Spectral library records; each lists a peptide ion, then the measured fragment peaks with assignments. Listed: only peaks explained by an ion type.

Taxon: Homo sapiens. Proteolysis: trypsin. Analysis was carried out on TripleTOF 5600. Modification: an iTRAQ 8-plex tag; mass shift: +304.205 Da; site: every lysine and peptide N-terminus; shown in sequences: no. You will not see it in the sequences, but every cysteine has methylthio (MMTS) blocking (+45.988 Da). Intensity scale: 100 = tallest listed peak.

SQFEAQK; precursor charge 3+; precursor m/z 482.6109
796.409[17] <b4>
667.377[31] <b3>
650.407[25] <y3>
639.370[9] <a3>
579.371[12] <y2>
562.353[29] <y2-NH3>
520.305[82] <b2>
502.293[20] <b2-H2O>
492.309[9] <a2>
451.319[100] <y1>
392.241[25] <b1>
Probability correct: 0.99

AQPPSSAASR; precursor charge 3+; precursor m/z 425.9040
772.395[21] <y8>
755.358[2] <y8-NH3>
754.388[4] <y8-H2O>
675.337[68] <y7>
578.287[32] <y6>
504.308[71] <b2>
491.259[22] <y5>
487.285[13] <b2-NH3>
476.306[12] <a2>
387.203[4] <y4-NH3>
376.250[100] <b1>
348.251[6] <a1>
333.193[9] <y3>
305.214[24] <cleaved tag>
262.153[6] <y2>
245.123[7] <y2-NH3>
175.120[49] <y1>
Probability correct: 0.99